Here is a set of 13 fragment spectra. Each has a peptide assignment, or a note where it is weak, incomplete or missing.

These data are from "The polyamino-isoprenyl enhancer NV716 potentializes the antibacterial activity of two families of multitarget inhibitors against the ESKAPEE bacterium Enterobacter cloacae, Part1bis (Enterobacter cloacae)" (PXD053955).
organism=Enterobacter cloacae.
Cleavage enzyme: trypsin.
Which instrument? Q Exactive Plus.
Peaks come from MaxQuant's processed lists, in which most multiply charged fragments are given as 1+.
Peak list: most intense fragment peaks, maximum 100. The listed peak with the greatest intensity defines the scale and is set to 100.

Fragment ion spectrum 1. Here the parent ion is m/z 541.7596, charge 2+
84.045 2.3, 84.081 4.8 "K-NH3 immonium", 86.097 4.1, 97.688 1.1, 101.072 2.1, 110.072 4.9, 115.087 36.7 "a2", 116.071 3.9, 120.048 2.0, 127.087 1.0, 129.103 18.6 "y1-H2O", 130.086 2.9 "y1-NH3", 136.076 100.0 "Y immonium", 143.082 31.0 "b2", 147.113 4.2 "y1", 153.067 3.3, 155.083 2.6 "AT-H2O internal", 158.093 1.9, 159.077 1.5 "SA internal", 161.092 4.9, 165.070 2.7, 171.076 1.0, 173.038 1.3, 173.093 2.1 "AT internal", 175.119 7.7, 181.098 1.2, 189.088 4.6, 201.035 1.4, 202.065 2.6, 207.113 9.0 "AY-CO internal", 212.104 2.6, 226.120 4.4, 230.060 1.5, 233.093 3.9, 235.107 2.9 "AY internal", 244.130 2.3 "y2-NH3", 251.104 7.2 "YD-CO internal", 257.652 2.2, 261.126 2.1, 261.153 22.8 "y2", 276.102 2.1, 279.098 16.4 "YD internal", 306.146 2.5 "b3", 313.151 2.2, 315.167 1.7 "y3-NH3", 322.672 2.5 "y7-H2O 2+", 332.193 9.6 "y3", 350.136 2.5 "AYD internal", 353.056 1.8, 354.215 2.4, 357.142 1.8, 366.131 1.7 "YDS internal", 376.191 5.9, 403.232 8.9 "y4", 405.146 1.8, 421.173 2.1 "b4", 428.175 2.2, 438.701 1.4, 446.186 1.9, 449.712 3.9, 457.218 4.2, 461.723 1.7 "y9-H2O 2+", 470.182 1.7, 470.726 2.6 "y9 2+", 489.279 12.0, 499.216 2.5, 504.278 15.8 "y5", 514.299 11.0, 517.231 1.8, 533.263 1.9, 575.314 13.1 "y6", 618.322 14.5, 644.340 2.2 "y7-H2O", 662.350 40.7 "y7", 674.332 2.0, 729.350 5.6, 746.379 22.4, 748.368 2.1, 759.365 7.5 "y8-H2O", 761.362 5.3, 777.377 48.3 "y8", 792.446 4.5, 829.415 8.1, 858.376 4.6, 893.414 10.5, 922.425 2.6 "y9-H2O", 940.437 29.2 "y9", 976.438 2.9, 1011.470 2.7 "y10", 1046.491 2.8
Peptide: AAYDSATAANK
Posterior probability: 99%
Modified residues: none
Elemental formula: C45H71N13O18
Explained intensity: 68%

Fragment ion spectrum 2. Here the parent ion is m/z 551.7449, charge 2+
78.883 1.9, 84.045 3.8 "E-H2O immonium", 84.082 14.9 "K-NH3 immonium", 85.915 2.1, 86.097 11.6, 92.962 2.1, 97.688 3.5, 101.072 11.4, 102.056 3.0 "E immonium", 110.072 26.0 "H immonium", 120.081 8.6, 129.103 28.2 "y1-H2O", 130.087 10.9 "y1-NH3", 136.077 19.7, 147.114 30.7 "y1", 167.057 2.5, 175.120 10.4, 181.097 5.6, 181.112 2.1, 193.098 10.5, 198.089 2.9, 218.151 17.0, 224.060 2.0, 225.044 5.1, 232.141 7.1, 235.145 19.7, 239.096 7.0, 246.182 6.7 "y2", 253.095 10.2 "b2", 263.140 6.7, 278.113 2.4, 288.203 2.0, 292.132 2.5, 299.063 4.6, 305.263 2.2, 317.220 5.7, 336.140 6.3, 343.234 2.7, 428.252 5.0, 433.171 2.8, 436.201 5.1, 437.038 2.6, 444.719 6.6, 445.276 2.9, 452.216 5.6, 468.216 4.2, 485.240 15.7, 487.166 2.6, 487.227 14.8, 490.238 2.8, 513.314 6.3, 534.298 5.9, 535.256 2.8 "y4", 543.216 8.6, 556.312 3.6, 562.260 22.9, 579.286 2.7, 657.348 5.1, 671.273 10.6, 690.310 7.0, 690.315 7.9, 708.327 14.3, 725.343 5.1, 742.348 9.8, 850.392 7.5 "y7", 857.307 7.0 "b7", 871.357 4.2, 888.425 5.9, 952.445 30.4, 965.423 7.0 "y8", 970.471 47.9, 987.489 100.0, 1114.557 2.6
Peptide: HDVTDC[+57.0215]EVK
Posterior probability: 99%
Modified residues: carbamidomethylation on C6
Elemental formula: C44H71N13O18S
Explained intensity: 22%

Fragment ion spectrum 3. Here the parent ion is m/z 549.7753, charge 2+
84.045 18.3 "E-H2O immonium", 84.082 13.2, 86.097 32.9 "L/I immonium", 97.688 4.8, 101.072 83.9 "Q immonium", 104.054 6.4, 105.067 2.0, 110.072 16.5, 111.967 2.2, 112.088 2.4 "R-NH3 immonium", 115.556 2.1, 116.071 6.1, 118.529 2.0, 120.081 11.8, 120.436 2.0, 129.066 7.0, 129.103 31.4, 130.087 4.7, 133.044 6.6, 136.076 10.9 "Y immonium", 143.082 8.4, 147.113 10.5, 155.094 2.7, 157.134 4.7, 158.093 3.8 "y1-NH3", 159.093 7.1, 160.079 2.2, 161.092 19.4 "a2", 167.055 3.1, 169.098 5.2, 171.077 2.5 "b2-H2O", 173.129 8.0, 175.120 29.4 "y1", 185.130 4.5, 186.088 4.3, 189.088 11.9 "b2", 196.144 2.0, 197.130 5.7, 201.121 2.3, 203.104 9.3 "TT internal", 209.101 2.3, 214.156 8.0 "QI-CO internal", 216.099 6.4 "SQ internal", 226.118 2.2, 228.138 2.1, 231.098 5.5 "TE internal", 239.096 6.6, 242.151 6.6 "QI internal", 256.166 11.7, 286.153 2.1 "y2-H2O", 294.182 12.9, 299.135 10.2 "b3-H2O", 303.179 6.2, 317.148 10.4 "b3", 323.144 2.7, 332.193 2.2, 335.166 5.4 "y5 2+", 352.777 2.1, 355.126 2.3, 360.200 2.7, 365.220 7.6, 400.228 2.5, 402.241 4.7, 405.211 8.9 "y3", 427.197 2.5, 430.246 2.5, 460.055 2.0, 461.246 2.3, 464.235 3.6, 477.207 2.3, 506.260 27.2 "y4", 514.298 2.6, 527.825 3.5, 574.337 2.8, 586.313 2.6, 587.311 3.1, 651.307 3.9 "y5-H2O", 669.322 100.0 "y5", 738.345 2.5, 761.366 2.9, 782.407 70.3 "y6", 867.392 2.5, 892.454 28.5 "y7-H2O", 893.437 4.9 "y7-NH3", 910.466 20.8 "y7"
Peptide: TSQIYTTER
Posterior probability: 99%
Modified residues: none
Elemental formula: C46H75N13O18
Explained intensity: 65%

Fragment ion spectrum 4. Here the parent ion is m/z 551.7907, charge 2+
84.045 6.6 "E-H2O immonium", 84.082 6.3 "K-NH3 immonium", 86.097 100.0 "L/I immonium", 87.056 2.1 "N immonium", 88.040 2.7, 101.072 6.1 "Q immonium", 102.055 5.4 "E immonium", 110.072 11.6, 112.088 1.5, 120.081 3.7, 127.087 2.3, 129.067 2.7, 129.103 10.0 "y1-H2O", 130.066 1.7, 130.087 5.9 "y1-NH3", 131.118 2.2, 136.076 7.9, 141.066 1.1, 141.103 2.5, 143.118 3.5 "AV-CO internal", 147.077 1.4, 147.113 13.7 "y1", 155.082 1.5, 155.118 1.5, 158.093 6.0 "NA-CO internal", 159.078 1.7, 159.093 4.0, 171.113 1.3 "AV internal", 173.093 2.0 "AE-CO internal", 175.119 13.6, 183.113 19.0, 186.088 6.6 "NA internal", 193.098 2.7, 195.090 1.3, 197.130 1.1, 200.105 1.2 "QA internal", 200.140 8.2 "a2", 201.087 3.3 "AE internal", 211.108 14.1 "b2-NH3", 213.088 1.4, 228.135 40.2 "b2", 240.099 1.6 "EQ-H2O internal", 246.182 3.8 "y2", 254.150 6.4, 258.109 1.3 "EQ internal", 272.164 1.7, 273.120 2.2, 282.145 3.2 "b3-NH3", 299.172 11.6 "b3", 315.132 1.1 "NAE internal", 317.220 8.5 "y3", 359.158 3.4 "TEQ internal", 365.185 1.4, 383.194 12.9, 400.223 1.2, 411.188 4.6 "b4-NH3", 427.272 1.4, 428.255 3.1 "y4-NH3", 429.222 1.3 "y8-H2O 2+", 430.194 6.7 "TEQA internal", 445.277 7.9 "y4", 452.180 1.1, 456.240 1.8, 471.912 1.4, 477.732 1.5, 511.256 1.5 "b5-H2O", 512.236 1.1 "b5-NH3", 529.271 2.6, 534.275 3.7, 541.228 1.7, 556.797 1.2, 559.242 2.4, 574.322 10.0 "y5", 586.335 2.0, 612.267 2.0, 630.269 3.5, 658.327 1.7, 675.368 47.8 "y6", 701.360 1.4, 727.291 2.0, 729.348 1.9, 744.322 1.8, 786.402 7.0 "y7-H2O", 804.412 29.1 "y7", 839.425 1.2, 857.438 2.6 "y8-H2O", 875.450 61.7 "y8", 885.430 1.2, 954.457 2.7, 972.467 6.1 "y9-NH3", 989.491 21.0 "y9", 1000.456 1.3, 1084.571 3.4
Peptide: LNAETEQAVK
Posterior probability: 50%
Could also be: INAETEQAVK (prob. 50%)
These differ only by I and L, which have the same mass.

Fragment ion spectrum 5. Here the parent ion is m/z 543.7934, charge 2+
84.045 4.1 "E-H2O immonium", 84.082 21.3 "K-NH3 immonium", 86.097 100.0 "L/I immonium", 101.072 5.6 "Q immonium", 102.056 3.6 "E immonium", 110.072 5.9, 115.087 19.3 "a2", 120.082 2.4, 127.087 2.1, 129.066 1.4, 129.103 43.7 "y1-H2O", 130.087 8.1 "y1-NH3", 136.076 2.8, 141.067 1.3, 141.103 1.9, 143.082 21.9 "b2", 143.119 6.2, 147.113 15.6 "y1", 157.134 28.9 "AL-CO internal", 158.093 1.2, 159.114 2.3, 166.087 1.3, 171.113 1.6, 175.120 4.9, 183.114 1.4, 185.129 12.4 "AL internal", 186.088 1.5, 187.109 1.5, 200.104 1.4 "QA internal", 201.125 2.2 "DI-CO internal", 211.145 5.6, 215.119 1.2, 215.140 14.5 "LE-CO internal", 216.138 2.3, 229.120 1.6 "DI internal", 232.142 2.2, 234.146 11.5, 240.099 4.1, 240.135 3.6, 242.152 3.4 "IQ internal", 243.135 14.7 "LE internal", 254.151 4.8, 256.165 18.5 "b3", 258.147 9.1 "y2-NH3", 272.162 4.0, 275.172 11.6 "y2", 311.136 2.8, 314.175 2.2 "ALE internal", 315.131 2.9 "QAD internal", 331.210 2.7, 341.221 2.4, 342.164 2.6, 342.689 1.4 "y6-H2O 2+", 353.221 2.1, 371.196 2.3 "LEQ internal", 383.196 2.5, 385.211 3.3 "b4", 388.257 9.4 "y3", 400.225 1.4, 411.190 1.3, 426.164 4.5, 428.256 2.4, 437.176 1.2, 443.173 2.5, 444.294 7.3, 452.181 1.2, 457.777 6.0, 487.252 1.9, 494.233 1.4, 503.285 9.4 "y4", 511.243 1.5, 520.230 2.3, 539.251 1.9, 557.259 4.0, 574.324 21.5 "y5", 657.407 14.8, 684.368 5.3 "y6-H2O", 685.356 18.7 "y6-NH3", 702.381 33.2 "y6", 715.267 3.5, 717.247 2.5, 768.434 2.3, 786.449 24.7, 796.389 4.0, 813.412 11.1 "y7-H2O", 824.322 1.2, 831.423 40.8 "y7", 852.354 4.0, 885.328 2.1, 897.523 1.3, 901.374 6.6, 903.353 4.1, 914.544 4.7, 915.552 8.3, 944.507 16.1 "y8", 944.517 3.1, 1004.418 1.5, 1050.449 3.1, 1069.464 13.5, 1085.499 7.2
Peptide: AALEQADIQK
Posterior probability: 99%
Modified residues: none
Elemental formula: C46H79N13O17
Explained intensity: 69%

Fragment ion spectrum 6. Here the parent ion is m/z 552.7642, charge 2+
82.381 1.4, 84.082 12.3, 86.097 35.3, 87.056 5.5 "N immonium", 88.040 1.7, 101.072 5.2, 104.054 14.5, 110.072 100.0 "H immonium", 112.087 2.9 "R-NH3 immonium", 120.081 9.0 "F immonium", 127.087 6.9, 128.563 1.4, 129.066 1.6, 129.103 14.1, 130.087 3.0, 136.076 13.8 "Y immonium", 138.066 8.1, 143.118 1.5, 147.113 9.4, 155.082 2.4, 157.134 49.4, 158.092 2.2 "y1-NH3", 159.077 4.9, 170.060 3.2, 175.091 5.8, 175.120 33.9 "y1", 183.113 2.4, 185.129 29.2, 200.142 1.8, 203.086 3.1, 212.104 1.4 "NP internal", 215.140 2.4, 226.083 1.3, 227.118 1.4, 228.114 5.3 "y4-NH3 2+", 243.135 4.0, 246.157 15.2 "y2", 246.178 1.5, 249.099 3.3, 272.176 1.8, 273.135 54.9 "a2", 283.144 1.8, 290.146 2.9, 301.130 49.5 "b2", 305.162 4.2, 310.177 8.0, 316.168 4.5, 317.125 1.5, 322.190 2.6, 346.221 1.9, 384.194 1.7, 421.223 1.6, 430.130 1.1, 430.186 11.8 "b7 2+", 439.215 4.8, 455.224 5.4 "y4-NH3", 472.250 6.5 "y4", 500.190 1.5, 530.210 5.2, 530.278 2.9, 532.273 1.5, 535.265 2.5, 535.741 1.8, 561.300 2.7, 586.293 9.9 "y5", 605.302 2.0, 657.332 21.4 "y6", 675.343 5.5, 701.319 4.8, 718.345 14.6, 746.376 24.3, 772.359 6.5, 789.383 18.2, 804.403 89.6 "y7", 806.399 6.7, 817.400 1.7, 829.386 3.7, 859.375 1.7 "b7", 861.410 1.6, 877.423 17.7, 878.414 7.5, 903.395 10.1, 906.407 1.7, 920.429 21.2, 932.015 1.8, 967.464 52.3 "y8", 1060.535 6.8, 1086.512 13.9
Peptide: HYFANPEAR
Posterior probability: 99%
Modified residues: none
Elemental formula: C50H69N15O14
Explained intensity: 52%

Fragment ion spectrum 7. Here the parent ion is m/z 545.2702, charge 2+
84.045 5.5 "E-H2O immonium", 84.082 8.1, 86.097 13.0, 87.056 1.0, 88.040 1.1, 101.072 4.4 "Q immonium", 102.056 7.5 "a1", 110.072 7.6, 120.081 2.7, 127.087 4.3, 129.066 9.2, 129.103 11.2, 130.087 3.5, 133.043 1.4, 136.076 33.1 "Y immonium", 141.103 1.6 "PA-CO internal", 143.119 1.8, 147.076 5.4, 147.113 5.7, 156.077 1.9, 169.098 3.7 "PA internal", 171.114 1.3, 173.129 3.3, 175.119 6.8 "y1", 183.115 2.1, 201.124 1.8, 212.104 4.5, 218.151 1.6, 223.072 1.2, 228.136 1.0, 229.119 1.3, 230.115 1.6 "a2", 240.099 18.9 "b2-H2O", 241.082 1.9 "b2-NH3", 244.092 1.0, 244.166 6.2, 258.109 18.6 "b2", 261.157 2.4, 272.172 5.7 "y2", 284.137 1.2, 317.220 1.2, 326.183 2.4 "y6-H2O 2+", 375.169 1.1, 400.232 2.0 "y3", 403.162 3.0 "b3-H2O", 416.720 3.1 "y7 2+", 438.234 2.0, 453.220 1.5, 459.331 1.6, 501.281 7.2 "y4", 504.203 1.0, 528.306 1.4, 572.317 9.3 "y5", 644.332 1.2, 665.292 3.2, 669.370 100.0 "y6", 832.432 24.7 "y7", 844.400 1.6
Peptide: EQYPATQPR
Posterior probability: 99%
Modified residues: none
Elemental formula: C47H72N14O16
Explained intensity: 68%

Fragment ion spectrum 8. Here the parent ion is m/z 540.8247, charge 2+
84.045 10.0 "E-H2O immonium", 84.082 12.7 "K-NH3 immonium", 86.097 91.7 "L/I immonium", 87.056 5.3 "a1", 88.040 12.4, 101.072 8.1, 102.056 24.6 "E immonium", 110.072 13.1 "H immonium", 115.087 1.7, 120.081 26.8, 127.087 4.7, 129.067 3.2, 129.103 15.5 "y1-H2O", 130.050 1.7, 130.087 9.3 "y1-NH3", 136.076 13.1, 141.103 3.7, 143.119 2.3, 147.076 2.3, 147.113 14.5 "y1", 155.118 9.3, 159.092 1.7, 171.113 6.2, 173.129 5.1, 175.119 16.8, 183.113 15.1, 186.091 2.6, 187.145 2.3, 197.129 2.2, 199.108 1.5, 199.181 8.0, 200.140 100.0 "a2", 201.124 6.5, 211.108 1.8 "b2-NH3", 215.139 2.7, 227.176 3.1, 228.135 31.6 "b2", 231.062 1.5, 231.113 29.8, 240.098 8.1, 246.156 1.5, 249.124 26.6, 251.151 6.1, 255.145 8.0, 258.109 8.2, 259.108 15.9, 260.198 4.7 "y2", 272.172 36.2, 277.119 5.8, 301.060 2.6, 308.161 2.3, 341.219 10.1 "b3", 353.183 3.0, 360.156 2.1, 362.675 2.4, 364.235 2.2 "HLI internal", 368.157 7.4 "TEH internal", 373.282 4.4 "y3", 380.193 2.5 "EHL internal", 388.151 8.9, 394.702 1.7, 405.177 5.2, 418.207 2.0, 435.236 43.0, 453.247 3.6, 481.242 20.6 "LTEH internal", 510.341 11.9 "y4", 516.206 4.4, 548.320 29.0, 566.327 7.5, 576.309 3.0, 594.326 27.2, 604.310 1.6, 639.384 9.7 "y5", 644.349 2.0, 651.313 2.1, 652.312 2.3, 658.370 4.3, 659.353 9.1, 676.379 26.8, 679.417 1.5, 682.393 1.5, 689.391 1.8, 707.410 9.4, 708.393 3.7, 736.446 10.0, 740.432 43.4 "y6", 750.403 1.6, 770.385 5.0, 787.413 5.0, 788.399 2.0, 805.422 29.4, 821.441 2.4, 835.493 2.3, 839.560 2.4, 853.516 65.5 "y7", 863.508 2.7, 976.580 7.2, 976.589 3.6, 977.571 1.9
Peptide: NLLTEHLIK
Posterior probability: 99%
Modified residues: none
Elemental formula: C49H85N13O14
Explained intensity: 46%

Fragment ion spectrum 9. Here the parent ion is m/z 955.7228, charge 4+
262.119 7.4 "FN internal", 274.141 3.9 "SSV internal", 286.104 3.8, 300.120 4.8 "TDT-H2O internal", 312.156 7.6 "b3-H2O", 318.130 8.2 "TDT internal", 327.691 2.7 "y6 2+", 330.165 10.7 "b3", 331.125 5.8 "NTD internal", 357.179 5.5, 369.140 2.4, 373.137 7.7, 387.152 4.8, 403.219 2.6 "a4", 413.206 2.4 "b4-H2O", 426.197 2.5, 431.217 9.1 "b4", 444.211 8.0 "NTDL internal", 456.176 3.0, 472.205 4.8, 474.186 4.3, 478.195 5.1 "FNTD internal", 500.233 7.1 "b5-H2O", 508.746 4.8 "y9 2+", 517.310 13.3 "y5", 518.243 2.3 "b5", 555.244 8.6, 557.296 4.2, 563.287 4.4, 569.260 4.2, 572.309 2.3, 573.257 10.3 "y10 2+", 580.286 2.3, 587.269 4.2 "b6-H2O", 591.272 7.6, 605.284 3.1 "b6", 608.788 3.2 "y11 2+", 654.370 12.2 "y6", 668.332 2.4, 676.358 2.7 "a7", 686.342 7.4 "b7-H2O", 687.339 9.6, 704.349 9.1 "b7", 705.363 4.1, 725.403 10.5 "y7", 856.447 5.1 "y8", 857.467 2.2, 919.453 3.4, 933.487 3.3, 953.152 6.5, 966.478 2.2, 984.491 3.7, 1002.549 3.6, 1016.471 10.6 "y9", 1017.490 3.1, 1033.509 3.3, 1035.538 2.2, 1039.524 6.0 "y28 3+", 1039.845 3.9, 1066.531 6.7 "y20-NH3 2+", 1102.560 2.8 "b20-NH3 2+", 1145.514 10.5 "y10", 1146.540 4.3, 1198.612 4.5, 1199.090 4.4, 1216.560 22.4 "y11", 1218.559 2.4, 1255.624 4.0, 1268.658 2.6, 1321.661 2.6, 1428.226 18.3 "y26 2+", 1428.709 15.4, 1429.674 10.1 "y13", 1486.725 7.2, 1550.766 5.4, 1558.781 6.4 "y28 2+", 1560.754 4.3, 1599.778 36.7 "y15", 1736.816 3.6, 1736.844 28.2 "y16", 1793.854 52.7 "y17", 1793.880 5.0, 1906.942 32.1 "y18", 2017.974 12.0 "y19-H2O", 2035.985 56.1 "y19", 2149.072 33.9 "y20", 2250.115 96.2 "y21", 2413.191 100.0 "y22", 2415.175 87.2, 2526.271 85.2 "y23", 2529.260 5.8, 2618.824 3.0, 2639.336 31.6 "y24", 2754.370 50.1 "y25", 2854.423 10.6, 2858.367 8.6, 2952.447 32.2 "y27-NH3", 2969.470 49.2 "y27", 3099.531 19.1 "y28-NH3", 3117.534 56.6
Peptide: ITDTSSVFNTDLLYTIELGHGLNVAEC[+57.0215]MAHSALAR
Posterior probability: 99%
Modified residues: carbamidomethylation on C27
Elemental formula: C165H263N45O55S2
Explained intensity: 73%

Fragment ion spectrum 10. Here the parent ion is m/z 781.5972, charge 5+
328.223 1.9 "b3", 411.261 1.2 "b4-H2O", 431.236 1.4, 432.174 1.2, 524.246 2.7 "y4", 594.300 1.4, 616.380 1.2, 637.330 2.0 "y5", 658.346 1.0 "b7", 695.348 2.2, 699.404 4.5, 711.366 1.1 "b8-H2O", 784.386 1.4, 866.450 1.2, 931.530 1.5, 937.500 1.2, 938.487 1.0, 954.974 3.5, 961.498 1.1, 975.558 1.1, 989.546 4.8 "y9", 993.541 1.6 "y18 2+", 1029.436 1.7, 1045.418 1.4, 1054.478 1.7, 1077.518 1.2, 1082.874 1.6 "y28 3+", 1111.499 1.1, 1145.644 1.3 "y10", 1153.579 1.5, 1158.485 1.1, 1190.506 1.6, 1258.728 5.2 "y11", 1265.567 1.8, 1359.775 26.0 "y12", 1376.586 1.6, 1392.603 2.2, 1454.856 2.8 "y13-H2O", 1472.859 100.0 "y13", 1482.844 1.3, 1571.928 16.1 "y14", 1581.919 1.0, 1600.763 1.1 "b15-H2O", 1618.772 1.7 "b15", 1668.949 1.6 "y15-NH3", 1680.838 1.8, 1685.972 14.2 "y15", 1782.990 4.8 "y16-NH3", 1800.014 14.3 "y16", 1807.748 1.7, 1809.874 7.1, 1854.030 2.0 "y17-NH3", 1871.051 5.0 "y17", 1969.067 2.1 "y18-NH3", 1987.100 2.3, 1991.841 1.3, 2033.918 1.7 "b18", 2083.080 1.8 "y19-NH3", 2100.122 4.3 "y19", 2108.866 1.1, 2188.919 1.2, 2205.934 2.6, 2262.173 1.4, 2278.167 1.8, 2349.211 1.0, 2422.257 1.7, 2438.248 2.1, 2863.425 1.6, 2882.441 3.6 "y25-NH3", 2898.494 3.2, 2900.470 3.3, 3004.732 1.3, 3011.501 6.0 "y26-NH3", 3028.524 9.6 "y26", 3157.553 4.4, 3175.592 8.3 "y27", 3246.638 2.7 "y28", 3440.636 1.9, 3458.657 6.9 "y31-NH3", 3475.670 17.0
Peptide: LITTGGDAFEAEREQWNDANNVLTLRPGVVIGYER
Posterior probability: 50%
Could also be: LITTGGDAFEAEREQWNDANNVLTIRPGVVIGYER (prob. 50%)
These differ only by I and L, which have the same mass.

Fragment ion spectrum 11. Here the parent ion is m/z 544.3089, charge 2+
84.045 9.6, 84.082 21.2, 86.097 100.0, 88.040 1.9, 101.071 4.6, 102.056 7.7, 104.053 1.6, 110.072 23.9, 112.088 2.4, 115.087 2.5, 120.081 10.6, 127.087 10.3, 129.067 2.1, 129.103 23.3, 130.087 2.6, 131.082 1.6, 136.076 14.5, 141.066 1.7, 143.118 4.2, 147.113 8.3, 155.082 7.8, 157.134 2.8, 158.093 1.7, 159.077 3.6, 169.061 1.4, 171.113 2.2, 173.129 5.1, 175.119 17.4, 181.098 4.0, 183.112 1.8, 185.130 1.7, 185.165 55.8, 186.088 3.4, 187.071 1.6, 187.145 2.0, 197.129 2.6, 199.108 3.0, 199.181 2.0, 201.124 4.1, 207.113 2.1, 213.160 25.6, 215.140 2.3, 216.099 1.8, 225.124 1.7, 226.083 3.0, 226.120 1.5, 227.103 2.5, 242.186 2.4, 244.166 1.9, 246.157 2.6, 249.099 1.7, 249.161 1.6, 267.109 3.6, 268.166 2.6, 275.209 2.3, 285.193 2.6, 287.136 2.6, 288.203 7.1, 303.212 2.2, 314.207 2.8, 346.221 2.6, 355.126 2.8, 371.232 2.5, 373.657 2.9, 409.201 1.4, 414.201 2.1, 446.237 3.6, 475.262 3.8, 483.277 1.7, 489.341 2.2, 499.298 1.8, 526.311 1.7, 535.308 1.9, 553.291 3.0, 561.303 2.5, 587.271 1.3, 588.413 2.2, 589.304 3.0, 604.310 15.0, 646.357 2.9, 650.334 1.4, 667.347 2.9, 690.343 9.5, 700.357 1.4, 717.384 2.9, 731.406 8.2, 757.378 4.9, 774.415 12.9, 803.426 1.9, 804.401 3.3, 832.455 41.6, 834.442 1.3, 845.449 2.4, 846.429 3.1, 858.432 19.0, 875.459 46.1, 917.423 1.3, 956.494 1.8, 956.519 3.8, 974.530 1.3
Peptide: no confident match

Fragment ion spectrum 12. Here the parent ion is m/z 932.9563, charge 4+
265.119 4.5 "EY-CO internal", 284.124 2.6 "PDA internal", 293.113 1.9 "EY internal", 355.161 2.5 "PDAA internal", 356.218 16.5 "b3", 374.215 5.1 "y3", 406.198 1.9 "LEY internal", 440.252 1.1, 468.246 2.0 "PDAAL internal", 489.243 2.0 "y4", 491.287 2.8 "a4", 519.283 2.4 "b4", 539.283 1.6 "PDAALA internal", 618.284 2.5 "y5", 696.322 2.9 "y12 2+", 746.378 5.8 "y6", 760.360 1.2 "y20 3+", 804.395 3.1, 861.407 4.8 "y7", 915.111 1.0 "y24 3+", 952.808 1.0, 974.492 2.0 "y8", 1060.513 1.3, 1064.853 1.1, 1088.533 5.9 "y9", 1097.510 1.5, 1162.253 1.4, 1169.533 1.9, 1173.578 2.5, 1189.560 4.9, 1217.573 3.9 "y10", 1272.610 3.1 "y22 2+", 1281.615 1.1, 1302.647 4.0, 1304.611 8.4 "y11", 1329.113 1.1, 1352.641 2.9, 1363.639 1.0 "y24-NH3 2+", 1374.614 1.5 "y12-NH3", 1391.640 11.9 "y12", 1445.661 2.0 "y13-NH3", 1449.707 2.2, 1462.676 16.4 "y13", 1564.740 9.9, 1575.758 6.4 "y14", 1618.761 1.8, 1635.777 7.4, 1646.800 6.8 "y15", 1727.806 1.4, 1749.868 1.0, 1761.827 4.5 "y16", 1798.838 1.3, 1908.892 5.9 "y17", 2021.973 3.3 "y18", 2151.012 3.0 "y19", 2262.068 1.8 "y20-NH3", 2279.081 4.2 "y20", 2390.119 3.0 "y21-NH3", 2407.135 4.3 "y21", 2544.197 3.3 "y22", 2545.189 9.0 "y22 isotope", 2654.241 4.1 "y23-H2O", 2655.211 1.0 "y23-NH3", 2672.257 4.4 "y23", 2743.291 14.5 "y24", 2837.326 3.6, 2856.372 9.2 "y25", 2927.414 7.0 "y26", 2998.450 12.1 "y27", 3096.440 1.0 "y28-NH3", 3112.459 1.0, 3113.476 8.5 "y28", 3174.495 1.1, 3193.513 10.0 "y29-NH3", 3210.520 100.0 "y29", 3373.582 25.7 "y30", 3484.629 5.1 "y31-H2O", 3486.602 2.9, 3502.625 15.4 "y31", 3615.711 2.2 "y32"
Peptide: LLEYPDAALAQHQQELFDALASSENLDKEDAQR
Posterior probability: 99%
Modified residues: none
Elemental formula: C161H250N44O58
Explained intensity: 86%

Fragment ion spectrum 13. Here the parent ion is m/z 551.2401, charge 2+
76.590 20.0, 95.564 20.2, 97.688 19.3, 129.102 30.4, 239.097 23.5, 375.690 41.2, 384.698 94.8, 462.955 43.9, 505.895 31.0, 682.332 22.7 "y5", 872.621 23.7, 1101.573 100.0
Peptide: [+42.0106]-M[+15.9949]TEHQQNR
Posterior probability: 50%